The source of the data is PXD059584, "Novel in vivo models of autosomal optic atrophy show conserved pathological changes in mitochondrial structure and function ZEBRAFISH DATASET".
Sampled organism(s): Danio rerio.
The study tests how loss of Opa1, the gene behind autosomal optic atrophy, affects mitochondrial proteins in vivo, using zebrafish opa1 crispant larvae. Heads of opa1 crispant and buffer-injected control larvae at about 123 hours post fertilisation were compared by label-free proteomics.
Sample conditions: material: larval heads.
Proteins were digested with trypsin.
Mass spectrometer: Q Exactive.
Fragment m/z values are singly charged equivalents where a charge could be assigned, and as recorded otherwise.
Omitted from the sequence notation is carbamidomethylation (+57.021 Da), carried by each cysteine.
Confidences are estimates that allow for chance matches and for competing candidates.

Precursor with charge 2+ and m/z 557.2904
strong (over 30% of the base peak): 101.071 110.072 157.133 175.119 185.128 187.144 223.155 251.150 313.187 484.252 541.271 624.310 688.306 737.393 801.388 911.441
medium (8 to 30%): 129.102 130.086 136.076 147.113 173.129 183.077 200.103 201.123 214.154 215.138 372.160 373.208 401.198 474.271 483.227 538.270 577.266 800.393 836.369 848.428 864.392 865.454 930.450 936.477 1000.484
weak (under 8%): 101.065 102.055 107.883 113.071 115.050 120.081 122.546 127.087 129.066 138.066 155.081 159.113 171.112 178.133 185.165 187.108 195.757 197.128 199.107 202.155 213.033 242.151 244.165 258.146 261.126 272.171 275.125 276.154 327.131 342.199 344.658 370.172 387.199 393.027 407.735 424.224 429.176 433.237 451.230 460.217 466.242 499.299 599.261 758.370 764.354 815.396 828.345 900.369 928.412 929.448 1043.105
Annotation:
y1 175.119
y3 387.199
y4 484.252
y5 541.271
y6 688.306
y6++ 344.658
y7 801.388
y7++ 401.198
y8 929.448
y9 1000.484
b2 185.128
b3 313.187
y3-NH3 370.172
y4-H2O 466.242
y6-CH4SO 624.310
y7-CH4SO 737.393
y8-CH4SO 865.454
y8-H2O 911.441
a2 157.133
int. GP-CO 127.087
int. GP 155.081
int. AQ 200.103
int. QI-CO 214.154
int. QI 242.151
int. IM[Oxidation] 261.126
imm Q 101.071
Peptide candidates:
- IAQIM[Oxidation]GPPDR	0.99
Mods: oxidation on M5; Monoisotopic mass: 1112.5648 Da; Order taken from the database: P8-D9